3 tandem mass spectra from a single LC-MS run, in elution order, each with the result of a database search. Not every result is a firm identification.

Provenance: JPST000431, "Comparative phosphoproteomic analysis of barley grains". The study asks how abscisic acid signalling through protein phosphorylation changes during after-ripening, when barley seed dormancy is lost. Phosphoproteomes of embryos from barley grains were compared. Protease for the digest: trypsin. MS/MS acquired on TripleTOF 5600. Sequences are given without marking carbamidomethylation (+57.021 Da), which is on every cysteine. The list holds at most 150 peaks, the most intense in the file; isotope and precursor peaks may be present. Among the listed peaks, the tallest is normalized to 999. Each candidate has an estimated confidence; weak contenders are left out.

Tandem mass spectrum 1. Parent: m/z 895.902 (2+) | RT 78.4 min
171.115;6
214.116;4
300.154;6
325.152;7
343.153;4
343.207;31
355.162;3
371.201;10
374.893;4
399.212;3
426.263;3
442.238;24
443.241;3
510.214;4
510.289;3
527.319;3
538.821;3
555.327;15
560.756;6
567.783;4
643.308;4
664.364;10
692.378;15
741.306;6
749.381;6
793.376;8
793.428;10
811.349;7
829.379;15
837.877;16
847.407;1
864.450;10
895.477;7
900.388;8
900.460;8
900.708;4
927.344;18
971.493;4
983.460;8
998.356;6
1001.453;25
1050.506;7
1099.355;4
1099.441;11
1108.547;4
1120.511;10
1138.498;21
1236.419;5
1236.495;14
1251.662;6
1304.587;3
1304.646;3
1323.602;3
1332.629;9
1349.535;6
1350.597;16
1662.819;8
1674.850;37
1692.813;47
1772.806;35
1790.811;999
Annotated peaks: 343.207 (y3 +PAR), 510.214 (y4 +S[Phospho]), 741.306 (y7 +GSS), 927.344 (y9 +GE), 1099.441 (y11 +TA), 1236.495 (y12 +H), 171.115 (b2 +AV), 300.154 (b3 +E), 442.238 (b5 +AA), 692.378 (b7 +LH), 793.428 (b8 +T), 864.450 (b9 +A), 1050.506 (b11 +GE), 643.308 (y7-98), 829.379 (y9-98), 1001.453 (y11-98), 1790.811 (precursor), 443.241 (b5 13C)
Best hit: AVEAALHTAGEGSSS[Phospho]PAR 55% / AVEAALHTAGEGS[Phospho]SSPAR 15% / AVEAALHTAGEGSS[Phospho]SPAR 15%
The doubt is over which residue is modified.

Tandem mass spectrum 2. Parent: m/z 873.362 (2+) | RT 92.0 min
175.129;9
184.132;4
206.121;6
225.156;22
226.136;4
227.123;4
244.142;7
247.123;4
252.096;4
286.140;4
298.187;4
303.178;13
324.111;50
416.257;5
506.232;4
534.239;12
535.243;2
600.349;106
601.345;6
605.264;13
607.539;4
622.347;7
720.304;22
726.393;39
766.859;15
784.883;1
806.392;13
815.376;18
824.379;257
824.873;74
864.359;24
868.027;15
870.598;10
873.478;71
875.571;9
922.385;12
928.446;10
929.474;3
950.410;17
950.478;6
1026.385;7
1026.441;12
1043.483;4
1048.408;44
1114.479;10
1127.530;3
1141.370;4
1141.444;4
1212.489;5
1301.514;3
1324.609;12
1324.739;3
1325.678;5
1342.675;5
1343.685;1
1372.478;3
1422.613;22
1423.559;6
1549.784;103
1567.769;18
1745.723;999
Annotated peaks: 303.178 (y2 +QR), 416.257 (y3 +L), 600.349 (y5 +PS), 824.379 (y7 +GS[Phospho]), 1026.441 (y9 +SD), 1141.444 (y10 +D), 1212.489 (y11 +A), 1422.613 (y13 +PL), 324.111 (b2 +RS[Phospho]), 534.239 (b4 +PL), 720.304 (b6 +AD), 922.385 (b8 +SD), 726.393 (y7-98), 928.446 (y9-98), 1043.483 (y10-98), 1048.408 (b10-98), 864.359 (precursor-18^2), 1745.723 (precursor), 535.243 (b4 13C)
Best hit: RS[Phospho]PLADSDGS[Phospho]PSLQR 90%
Mods: phosphorylation on S2 and phosphorylation on S10 | Chemical formula: C64H110N22O31P2 | Share of listed intensity explained: 75% | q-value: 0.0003 | Residues whose order the peaks leave open: R1-S2, P3-L4, S7-D8, G9-S10, P11-S12, Q14-R15

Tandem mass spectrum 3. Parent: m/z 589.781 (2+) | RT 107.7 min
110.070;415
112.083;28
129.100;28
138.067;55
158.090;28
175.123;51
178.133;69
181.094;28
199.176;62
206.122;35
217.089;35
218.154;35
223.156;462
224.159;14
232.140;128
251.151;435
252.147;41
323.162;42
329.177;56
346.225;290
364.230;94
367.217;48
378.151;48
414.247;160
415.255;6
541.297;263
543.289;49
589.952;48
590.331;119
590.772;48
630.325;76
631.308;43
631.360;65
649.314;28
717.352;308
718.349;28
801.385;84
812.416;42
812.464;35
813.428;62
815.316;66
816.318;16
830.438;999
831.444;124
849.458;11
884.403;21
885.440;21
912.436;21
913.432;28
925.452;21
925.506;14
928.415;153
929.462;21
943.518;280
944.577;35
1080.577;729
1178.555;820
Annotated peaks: 232.140 (y2 +GR), 815.316 (y7), 928.415 (y8 +L), 251.151 (b2 +HL), 364.230 (b3 +L), 158.090 (y1-17), 414.247 (y4-98), 543.289 (y5-98), 630.325 (y6-98), 717.352 (y7-98), 830.438 (y8-98), 943.518 (y9-98), 346.225 (b3-18), 849.458 (b8-98), 223.156 (a2), 1178.555 (precursor), 110.070 (H immonium), 224.159 (a2 13C), 718.349 (y7-98 13C), 816.318 (y7 13C), 831.444 (y8-98 13C)
Best hit: HLLSSELS[Phospho]GR 98%
Mods: phosphorylation on S8 | Chemical formula: C46H80N15O19P | Share of listed intensity explained: 67% | Residues whose order the peaks leave open: H1-L2, S4-S8, G9-R10